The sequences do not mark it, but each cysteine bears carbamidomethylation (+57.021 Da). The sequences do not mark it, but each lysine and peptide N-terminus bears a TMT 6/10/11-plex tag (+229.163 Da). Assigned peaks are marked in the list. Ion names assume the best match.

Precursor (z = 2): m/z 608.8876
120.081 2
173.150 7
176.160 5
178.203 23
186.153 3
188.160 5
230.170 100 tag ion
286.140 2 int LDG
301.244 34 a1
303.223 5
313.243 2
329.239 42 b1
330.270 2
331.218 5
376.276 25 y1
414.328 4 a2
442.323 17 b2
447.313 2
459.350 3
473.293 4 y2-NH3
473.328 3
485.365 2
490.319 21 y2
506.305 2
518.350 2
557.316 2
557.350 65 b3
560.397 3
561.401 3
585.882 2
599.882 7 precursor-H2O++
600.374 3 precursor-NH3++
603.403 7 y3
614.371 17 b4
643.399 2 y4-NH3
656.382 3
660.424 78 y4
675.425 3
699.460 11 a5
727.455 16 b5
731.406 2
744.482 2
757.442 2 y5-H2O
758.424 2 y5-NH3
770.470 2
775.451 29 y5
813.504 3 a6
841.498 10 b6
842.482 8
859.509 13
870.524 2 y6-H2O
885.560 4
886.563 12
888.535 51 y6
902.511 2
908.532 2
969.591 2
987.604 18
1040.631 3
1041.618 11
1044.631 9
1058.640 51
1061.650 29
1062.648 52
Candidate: VLDGLNK
Confidence: 99%
Formula: C49[13C]8H99N11[15N]2O15 | Calculated mass: 1215.7593 Da | Mass error: +1.1 ppm | Matched intensity: 64% | Measured neutral mass: 1215.761 Da | Order not shown by the fragments: none

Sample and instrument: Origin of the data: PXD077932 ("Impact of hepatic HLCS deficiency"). The sample was obtained from Mus musculus. The sample: run type: fraction series; material: liver; genotype: Hlcs floxed; time: 24 h fasted; tmt mix: eGFP-injected control and iCre-injected Hlcs liver knockout; fraction: 9. Proteins were subjected to digestion with trypsin. Instrument = Orbitrap Fusion Lumos; fragmentation = HCD.